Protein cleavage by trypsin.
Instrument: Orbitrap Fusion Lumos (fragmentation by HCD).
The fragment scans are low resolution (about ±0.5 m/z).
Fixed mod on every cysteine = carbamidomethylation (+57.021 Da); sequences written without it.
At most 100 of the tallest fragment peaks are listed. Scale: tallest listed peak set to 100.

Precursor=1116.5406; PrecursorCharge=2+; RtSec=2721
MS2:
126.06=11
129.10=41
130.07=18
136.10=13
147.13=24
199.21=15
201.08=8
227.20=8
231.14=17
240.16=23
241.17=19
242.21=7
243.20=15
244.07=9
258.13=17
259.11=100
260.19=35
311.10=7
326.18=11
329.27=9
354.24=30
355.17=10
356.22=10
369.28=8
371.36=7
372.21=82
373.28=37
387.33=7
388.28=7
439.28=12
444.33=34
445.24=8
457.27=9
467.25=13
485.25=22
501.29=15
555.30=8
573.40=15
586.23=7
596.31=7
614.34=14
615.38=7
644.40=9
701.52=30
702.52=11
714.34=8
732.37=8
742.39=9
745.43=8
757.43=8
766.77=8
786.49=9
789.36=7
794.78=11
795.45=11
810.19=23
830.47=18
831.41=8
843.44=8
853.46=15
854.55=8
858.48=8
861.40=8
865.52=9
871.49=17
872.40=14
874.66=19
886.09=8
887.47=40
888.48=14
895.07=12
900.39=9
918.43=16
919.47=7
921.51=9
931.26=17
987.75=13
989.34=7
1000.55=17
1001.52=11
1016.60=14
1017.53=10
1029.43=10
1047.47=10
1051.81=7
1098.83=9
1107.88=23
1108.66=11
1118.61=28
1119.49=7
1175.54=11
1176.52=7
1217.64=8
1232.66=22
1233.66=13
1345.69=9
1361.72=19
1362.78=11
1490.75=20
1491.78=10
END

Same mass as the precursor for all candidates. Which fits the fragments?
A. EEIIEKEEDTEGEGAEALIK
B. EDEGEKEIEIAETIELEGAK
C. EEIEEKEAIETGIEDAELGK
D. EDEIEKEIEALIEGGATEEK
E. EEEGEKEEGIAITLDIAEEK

Answer: A

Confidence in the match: 99%
Fragment annotation:
147.13 y1
444.33 y4
573.40 y5
644.40 y6
701.52 y7
830.47 y8
887.47 y9
1016.60 y10
1232.66 y12
1361.72 y13
1490.75 y14
810.19 y15 2+
874.66 y16 2+
931.26 y17 2+
987.75 y18 2+
259.11 b2
372.21 b3
485.25 b4
614.34 b5
742.39 b6
871.49 b7
1000.55 b8
1345.69 b11
895.07 b16 2+
129.10 y1-H2O
243.20 y2-NH3
555.30 y5-H2O
354.24 b3-H2O
467.25 b4-H2O
596.31 b5-H2O
853.46 b7-H2O
231.14 a2
457.27 a4
586.23 a5
714.34 a6
843.44 a7
355.17 b3-H2O M+1
445.24 y4 M+1
615.38 b5 M+1
702.52 y7 M+1
831.41 y8 M+1
854.55 b7-H2O M+1
888.48 y9 M+1
1001.52 b8 M+1
1017.53 y10 M+1
1233.66 y12 M+1
1362.78 y13 M+1
1491.78 y14 M+1